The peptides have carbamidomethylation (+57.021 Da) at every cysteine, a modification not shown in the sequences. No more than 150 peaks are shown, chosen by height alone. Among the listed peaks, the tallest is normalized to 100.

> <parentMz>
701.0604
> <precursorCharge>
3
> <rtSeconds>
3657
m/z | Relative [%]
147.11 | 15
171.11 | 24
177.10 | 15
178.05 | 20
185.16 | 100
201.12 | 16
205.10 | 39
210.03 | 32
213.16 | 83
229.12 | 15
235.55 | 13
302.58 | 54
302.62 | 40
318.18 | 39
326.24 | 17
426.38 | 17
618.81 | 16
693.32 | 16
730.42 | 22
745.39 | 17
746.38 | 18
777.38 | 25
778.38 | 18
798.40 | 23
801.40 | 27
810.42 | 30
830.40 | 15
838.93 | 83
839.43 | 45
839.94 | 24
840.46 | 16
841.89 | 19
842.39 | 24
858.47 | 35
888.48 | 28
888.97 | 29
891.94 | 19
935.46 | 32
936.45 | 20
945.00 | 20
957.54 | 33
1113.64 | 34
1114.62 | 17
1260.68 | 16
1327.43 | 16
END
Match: LVIVGGGSGTFGVVQAIRENK (confident, 99%)
Chemical formula: C93H157N27O28; Error: -4.6 ppm; Cleavages seen: 10 of 20; Protein match: Rieske domain-containing protein (ASPBRDRAFT_200894, A0A1L9U4J5); Protein positions: 133-153; Species: Aspergillus brasiliensis; Measured neutral mass: 2100.159 Da; Residues the ladder does not order: L1-V2, G6-T10, G12-V13, A16-N20
Identified fragments: y(1) 147.11; y(6) 730.42; y(7) 858.47; y(8) 957.54; y(10) 1113.64; y(11) 1260.68; y(16)^2 810.42; y(17)^2 838.93; y(18)^2 888.48; y(19)^2 945.00; b(2) 213.16; b(3) 326.24; y(7)-H2O 840.46; a(2) 185.16; int. FG-CO 177.10; int. FG 205.10; y(17)^2+i 839.43

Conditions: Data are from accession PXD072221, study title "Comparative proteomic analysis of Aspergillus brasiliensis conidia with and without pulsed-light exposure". The sample was prepared from Aspergillus brasiliensis CBS 101740. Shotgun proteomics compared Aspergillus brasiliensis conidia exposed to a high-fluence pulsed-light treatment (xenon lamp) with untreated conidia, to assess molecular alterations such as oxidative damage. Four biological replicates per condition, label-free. Sample details: strain: CBS 101740; material: conidia; treatment: untreated control; dose: 0 J/cm2. The peptides come from proteins digested with trypsin. The spectra were recorded on Q Exactive HF.